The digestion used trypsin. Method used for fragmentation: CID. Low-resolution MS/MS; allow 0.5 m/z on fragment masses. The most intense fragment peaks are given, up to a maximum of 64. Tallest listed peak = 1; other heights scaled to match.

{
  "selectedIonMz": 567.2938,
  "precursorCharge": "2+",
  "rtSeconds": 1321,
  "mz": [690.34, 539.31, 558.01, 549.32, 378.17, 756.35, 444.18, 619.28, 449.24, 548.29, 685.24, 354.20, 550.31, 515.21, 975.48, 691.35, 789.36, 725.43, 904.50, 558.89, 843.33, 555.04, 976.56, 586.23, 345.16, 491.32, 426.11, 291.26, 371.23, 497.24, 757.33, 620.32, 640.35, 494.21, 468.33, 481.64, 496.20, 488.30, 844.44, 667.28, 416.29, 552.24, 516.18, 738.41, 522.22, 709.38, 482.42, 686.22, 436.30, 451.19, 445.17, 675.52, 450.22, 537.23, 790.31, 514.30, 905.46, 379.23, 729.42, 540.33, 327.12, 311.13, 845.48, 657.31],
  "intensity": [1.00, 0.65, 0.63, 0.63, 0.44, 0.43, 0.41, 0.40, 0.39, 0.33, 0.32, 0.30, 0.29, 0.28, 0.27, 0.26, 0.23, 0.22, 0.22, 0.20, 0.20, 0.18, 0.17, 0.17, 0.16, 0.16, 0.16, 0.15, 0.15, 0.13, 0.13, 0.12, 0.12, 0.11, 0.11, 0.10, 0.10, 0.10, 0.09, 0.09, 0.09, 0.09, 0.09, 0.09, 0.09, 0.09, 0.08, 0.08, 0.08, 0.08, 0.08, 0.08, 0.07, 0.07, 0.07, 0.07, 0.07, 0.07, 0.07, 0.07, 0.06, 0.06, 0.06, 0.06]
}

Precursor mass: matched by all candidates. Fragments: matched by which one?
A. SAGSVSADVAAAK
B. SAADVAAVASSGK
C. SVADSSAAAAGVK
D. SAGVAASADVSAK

Which one? B, SAADVAAVASSGK.

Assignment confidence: 0.99
Peaks accounted for: 690.34 [y8] | 558.01 [prec-H2O²⁺] | 378.17 [y4] | 756.35 [b9] | 444.18 [b5] | 619.28 [y7] | 449.24 [y5] | 548.29 [y6] | 685.24 [b8] | 515.21 [b6] | 975.48 [y11] | 691.35 [y8 M+1] | 789.36 [y9] | 904.50 [y10] | 843.33 [b10] | 976.56 [y11 M+1] | 586.23 [b7] | 345.16 [b4] | 426.11 [b5-H2O] | 291.26 [y3] | 497.24 [b6-H2O] | 757.33 [b9 M+1] | 620.32 [y7 M+1] | 488.30 [y11²⁺] | 844.44 [b10 M+1] | 667.28 [b8-H2O] | 516.18 [b6 M+1] | 738.41 [b9-H2O] | 686.22 [b8 M+1] | 445.17 [b5 M+1] | 450.22 [y5 M+1] | 790.31 [y9 M+1] | 905.46 [y10 M+1] | 379.23 [y4 M+1] | 327.12 [b4-H2O] | 657.31 [a8]